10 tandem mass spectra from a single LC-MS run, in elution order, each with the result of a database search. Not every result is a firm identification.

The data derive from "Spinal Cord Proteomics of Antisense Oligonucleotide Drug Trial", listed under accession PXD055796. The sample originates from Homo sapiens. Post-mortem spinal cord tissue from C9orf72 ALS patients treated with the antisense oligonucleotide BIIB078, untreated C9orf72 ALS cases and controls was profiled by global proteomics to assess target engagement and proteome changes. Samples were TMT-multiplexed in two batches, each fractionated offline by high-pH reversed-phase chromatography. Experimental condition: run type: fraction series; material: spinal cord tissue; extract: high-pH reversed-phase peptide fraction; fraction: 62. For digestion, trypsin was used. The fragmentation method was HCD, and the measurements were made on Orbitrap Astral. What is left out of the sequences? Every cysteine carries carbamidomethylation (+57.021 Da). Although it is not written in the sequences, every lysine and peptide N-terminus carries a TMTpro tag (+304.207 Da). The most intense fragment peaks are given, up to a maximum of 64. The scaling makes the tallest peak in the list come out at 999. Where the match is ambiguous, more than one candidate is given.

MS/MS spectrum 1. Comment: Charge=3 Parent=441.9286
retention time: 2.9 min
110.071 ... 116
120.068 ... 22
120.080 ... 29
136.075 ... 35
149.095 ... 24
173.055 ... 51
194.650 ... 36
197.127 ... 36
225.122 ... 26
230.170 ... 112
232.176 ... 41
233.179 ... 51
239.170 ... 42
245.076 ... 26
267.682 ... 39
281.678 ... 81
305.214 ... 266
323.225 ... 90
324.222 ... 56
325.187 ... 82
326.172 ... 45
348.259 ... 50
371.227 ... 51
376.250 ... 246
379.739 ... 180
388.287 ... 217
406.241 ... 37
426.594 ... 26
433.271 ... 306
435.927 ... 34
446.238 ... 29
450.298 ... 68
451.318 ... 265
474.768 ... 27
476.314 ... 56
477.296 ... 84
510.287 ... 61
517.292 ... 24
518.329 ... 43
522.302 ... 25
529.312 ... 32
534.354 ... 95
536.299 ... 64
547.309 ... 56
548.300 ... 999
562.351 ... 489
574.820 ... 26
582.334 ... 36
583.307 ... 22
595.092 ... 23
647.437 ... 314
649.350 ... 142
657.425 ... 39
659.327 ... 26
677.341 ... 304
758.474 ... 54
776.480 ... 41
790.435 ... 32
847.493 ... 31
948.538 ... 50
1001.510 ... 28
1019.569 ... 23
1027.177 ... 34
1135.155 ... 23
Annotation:
* 451.318 = y1 +K
* 534.354 = y2 +T(-18.01)
* 267.682 = y2^2
* 647.437 = y3 +L
* 324.222 = y3^2
* 776.480 = y4 +E
* 948.538 = y6 +GD
* 474.768 = y6^2
* 376.250 = b1 +A
* 433.271 = b2 +G
* 548.300 = b3 +D
* 677.341 = b4 +E
* 758.474 = y4-H2O
* 379.739 = y4-H2O^2
* 659.327 = b4-H2O
* 348.259 = a1
* 649.350 = a4
* 435.927 = p-H2O^3
* 173.055 = int. GD
* 197.127 = int. LT(-18.01)
* 245.076 = int. DE
* 326.172 = int. ELT(-18.01)
* 305.214 = cleaved tag
Proposed peptide: AGDELT(-18.01)K 90%
Bond coverage: 6 of 6

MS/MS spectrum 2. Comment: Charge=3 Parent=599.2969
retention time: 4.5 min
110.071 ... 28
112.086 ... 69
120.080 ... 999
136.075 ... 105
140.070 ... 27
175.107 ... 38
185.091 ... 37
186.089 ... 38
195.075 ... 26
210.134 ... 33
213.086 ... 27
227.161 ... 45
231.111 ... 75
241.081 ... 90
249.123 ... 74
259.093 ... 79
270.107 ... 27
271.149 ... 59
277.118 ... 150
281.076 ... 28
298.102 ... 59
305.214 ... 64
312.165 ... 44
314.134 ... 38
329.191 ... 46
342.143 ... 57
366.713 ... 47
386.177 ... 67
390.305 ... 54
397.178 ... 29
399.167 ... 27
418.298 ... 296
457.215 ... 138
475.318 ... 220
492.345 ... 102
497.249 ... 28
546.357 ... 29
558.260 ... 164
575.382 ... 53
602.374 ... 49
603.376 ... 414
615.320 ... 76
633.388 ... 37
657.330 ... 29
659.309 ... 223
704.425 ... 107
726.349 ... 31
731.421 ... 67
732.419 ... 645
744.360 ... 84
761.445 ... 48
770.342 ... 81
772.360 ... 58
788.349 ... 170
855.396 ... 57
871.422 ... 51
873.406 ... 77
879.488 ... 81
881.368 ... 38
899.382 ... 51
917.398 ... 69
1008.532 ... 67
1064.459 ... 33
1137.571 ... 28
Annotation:
* 386.177 = y3 +D(-18.01)NR
* 457.215 = y4 +A
* 558.260 = y5 +T
* 659.309 = y6 +T
* 788.349 = y7 +E
* 917.398 = y8 +E
* 1064.459 = y9 +F
* 418.298 = b1 +L
* 475.318 = b2 +G
* 603.376 = b3 +Q
* 732.419 = b4 +E
* 879.488 = b5 +F
* 1008.532 = b6 +E
* 1137.571 = b7 +E
* 271.149 = y2-H2O
* 770.342 = y7-H2O
* 899.382 = y8-H2O
* 390.305 = a1
* 575.382 = a3
* 704.425 = a4
* 186.089 = int. GQ
* 241.081 = int. EE-H2O
* 249.123 = int. EF-CO
* 259.093 = int. EE
* 270.107 = int. TAD(-18.01)
* 277.118 = int. EF
* 112.086 = R-NH3 immonium
* 120.080 = F immonium
* 305.214 = cleaved tag
Proposed peptide: LGQEFEETTAD(-18.01)NR 75%; or something unlisted 25%

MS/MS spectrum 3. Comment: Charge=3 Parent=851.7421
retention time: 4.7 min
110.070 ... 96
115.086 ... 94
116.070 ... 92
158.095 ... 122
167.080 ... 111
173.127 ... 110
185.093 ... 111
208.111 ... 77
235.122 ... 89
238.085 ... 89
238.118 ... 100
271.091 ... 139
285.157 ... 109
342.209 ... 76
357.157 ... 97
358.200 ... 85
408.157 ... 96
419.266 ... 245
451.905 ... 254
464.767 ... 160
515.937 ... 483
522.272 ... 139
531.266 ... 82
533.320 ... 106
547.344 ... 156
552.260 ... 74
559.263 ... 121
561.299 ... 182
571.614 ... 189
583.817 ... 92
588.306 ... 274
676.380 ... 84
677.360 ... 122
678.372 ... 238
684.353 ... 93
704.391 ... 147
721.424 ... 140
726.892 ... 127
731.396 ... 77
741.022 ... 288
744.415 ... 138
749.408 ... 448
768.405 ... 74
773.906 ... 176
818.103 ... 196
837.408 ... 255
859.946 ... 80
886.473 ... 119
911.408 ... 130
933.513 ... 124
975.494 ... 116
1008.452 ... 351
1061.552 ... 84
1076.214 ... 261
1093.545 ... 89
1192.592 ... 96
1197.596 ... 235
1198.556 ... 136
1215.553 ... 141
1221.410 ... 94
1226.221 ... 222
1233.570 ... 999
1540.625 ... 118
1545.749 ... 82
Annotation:
* 911.408 = y8
* 1008.452 = y9 +P
* 1233.570 = y11 +PQ
* 678.372 = b3 +DR(+0.98)T
* 749.408 = b4 +A
* 1061.552 = b8
* 1192.592 = b9 +M
* 1545.749 = b12 +QPQ
* 158.095 = y1-NH3
* 1215.553 = y11-H2O
* 731.396 = b4-H2O
* 522.272 = b8-H2O^2
* 357.157 = int. MQP
Proposed peptide: DR(+0.98)TAPSAGMQPQPSLCSSAMR 40%; or something unlisted 60%

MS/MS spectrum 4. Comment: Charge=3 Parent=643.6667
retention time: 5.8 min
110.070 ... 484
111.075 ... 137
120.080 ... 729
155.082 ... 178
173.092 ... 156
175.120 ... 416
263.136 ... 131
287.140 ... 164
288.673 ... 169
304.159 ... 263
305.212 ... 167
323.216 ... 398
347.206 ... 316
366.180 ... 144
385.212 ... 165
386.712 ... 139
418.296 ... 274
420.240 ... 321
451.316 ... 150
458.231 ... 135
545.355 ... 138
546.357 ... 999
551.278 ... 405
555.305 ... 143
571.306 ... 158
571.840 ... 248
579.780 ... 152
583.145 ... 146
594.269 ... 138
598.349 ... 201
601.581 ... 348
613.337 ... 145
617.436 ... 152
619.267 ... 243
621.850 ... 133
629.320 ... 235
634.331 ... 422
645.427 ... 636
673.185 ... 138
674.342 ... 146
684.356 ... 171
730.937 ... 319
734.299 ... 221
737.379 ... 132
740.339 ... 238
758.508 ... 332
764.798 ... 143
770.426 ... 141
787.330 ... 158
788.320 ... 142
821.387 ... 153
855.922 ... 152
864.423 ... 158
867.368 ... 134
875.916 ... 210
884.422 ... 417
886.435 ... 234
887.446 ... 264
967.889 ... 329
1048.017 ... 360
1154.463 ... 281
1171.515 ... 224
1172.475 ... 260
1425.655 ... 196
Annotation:
* 175.120 = y1 +R
* 304.159 = y2 +E
* 619.267 = y5 +DAE
* 787.330 = y7 +AD(-18.01)
* 1171.515 = y10 +QQQ
* 418.296 = b1 +I
* 546.357 = b2 +Q
* 645.427 = b3 +V
* 758.508 = b4 +L
* 287.140 = y2-NH3
* 1154.463 = y10-NH3
* 617.436 = a3
* 305.212 = cleaved tag
Proposed peptide: IQVLQQQAD(-18.01)DAEER 60%; or something unlisted 40%

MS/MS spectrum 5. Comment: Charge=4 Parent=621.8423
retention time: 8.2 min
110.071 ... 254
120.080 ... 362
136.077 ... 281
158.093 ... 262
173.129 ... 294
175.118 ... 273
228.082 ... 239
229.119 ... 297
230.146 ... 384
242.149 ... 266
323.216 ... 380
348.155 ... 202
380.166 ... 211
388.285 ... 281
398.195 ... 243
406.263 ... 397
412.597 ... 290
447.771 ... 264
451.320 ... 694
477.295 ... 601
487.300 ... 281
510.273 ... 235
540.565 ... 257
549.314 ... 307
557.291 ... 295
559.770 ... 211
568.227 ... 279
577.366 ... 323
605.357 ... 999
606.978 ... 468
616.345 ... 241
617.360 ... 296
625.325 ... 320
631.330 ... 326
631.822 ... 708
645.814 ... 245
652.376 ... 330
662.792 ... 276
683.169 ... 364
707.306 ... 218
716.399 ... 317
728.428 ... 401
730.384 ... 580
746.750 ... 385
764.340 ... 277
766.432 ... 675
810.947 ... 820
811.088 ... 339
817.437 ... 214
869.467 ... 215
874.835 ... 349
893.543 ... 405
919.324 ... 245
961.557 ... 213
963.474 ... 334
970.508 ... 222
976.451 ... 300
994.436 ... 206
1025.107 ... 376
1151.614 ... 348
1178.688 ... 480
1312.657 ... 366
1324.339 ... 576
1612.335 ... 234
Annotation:
* 175.118 = y1 +R
* 487.300 = y4 +AQL
* 893.543 = y8
* 1151.614 = y10 +EE
* 406.263 = b1 +T
* 477.295 = b2 +A
* 605.357 = b3 +Q
* 158.093 = y1-NH3
* 631.822 = y11-H2O^2
* 577.366 = a3
* 242.149 = int. AVA
* 110.071 = H immonium
Proposed peptide: TAQLERSLQ(+0.98)EEHVAVAQLR selected as M+1 50%; or something unlisted 50%

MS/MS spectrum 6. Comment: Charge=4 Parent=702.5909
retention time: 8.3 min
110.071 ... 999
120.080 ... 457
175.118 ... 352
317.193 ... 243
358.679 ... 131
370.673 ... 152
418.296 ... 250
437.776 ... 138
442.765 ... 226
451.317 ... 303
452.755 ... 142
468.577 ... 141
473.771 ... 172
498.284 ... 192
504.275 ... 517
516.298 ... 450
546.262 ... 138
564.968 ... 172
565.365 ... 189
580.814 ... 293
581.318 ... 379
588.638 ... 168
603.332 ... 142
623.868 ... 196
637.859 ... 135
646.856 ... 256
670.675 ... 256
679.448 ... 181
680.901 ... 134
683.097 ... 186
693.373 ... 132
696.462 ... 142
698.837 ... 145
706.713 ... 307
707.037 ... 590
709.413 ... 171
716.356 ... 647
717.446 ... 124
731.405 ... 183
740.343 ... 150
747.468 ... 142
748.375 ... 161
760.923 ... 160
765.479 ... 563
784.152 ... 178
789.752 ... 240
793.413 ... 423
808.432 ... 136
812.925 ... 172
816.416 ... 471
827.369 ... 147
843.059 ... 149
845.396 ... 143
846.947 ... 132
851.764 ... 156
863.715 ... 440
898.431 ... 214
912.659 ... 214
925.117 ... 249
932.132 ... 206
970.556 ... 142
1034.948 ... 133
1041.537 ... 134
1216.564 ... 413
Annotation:
* 175.118 = y1 +R
* 317.193 = y3 +AA
* 546.262 = y5 +ND
* 740.343 = y7 +HG
* 370.673 = y7^2
* 827.369 = y8 +S
* 473.771 = b5^2
* 816.416 = b11^2
* 110.071 = H immonium
* 120.080 = F immonium
Proposed peptide: RLDAWEEAQVEFMASHGNDAAR 50%; or something unlisted 50%

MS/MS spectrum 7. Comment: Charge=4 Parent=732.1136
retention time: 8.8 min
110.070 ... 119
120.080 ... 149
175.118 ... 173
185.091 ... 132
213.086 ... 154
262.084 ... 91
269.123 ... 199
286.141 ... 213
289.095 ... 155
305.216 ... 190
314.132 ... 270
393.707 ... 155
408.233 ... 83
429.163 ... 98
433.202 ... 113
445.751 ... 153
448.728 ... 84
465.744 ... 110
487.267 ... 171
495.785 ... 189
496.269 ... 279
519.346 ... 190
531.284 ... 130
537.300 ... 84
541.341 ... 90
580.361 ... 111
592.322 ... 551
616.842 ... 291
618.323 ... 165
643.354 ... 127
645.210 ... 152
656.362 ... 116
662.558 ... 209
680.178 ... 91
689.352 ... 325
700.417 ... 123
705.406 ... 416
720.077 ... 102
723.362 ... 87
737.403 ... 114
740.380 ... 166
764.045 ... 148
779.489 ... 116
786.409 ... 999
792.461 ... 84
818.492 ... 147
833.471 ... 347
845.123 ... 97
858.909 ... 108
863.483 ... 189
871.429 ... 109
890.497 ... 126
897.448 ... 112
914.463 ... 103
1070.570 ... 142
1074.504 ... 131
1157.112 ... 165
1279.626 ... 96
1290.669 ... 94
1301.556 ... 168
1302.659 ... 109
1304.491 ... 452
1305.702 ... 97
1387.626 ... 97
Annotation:
* 175.118 = y1 +R
* 531.284 = y4 +LNE
* 618.323 = y5 +S
* 689.352 = y6 +A
* 786.409 = y7 +P
* 393.707 = y7^2
* 914.463 = y8 +Q
* 1074.504 = y9 +C
* 1387.626 = y12 +PDT
* 592.322 = b3 +ETG
* 705.406 = b4 +L
* 833.471 = b5 +Q
* 890.497 = b6 +G
* 897.448 = y8-NH3
* 448.728 = y8-H2O^2
* 314.132 = int. PDT
* 120.080 = F immonium
* 305.216 = cleaved tag
Proposed peptide: ETGLQGTQLASFPDTCQPASLNER selected as M+1 99%
Bond coverage: 12 of 23 | Source protein: Protein prune homolog 2 (PRUNE2, Q8WUY3)

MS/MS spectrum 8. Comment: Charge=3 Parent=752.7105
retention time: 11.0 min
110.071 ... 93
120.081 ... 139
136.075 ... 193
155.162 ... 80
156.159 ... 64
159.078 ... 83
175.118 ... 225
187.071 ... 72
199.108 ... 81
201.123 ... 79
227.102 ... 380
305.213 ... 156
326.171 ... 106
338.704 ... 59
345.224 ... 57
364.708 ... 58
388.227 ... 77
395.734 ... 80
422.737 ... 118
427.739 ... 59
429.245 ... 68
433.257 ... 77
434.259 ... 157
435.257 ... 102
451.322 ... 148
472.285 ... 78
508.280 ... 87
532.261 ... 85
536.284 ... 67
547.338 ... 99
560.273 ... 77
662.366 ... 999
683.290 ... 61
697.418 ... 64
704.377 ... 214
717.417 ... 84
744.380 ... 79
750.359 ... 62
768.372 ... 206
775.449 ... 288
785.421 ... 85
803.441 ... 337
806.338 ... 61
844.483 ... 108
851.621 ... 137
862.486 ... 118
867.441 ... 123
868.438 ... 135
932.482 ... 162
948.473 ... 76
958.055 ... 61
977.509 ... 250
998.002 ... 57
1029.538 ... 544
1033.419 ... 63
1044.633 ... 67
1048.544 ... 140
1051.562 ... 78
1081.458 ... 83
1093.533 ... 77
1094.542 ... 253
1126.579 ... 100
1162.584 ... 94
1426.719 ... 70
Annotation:
* 175.118 = y1 +R
* 536.284 = y4 +TM(+15.99)L
* 768.372 = y6 +TM
* 867.441 = y7 +V
* 1093.533 = y9 +PE
* 434.259 = b1 +E
* 547.338 = b2 +L
* 662.366 = b3 +D
* 775.449 = b4 +L
* 862.486 = b5 +S
* 977.509 = b6 +D
* 1048.544 = b7 +A
* 1162.584 = b8 +N
* 472.285 = y4-CH4SO
* 704.377 = y6-CH4SO
* 750.359 = y6-H2O
* 803.441 = y7-CH4SO
* 932.482 = y8-CH4SO
* 1029.538 = y9-CH4SO
* 326.171 = int. PEV
* 305.213 = cleaved tag
* 868.438 = y7 M+1
* 1094.542 = y9 M+1
Proposed peptide: ELDLSDANPEVTMTM(+15.99)LR selected as M+1 95%
Bond coverage: 12 of 16 | Source protein: Rabankyrin-5 (ANKFY1, Q9P2R3)

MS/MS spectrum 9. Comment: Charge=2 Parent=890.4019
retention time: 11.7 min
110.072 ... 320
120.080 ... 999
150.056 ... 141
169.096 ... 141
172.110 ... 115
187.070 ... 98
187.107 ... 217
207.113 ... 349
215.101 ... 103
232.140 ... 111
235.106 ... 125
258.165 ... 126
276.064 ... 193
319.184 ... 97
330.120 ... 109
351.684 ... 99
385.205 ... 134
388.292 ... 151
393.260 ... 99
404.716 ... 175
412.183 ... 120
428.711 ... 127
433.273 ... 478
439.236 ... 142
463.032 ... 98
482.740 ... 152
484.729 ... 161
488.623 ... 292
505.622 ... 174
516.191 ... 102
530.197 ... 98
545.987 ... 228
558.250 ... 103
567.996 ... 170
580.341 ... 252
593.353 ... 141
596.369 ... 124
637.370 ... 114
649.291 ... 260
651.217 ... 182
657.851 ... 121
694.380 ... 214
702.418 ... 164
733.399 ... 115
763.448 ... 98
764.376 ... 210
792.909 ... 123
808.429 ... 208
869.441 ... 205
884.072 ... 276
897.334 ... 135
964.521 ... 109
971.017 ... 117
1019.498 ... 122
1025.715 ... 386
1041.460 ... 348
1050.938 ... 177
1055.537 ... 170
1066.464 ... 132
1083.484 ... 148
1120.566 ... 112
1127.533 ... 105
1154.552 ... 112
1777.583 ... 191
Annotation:
* 150.056 = y1 +M
* 433.273 = b1 +Q
* 580.341 = b2 +F
* 637.370 = b3 +G
* 694.380 = b4 +G
* 808.429 = b5 +N
* 1083.484 = b7 +CD
* 1066.464 = b7-NH3
* 120.080 = F immonium
Proposed peptide: QFGGNCDVDVSFM 99%
Bond coverage: 7 of 12 | Source protein: Tryptophan--tRNA ligase, cytoplasmic (WARS1, P23381)

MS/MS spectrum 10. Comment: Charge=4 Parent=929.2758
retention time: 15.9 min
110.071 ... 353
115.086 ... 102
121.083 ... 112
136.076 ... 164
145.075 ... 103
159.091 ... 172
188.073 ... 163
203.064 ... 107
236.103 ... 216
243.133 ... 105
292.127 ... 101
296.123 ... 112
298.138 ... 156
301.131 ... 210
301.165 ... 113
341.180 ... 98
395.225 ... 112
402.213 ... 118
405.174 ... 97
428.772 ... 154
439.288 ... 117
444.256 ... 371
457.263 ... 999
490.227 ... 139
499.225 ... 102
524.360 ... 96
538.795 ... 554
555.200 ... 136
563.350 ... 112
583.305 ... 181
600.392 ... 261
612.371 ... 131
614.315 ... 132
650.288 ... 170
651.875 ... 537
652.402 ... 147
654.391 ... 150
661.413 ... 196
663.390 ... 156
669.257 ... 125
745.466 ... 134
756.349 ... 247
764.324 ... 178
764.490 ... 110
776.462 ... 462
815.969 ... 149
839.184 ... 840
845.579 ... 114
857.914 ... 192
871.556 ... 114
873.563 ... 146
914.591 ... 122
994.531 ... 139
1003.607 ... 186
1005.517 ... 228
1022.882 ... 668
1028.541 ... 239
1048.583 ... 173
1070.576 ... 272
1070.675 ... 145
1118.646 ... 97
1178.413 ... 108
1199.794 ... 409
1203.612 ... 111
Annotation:
* 444.256 = y4
* 654.391 = y6 +PL
* 600.392 = y8^2 +LK
* 663.390 = b3 +QVM
* 776.462 = b4 +L
* 457.263 = b5^2 +H
* 538.795 = b6^2 +Y
* 651.875 = b8^2 +LL
* 661.413 = int. DLK
* 756.349 = int. PWMNNI
* 110.071 = H immonium
* 136.076 = Y immonium
* 159.091 = W immonium
Proposed peptide: QVMLHYLLPWMNNIELVDLKPLPTAR selected as M+1 85%; or something unlisted 15%
Bond coverage: 8 of 25 | Source protein: Protein furry homolog-like (FRYL, O94915)